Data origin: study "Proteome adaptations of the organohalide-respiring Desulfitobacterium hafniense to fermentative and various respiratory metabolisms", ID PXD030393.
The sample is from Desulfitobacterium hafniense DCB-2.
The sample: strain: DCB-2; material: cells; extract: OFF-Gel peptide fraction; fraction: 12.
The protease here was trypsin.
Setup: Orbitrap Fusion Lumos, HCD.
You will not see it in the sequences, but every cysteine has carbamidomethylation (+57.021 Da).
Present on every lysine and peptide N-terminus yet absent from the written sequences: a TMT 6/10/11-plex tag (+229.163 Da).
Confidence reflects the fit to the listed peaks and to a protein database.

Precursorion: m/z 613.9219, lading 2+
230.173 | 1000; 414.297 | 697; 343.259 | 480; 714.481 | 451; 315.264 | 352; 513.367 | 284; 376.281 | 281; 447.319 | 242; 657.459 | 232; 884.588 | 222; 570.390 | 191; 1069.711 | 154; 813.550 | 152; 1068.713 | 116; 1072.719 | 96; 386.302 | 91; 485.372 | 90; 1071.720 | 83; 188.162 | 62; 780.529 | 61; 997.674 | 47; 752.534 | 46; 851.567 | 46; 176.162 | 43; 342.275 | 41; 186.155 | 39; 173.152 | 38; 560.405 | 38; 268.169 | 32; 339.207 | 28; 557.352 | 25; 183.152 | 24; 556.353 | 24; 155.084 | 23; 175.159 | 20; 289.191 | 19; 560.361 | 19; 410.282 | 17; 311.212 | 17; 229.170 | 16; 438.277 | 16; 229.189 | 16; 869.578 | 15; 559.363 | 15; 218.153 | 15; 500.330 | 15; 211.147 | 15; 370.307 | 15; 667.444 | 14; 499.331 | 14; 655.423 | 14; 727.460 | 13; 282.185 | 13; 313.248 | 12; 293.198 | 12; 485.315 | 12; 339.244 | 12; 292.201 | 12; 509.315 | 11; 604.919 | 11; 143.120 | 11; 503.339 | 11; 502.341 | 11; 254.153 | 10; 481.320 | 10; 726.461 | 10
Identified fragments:
230.173: tag ion
414.297: b2
343.259: b1
714.481: y5
315.264: a1
513.367: b3
376.281: y1
447.319: y2
657.459: y4
884.588: y7
570.390: b4
813.550: y6
386.302: a2
485.372: a3
780.529: b6
752.534: a6
851.567: b7
560.405: y3
268.169: int(GPL)
339.207: int(GPLA)
183.152: int(PL-CO)
155.084: int(GP)
211.147: int(PL)
667.444: b5
282.185: int(PLA)
604.919: parent-H2O++
254.153: int(VGP)
Peptide: IAVGPLAK
Certainty: 99%
Not ruled out: none in contention
Mods: only the fixed ones | Error: +10.5 ppm | Bond coverage: 7 of 7 | Order taken from the database: none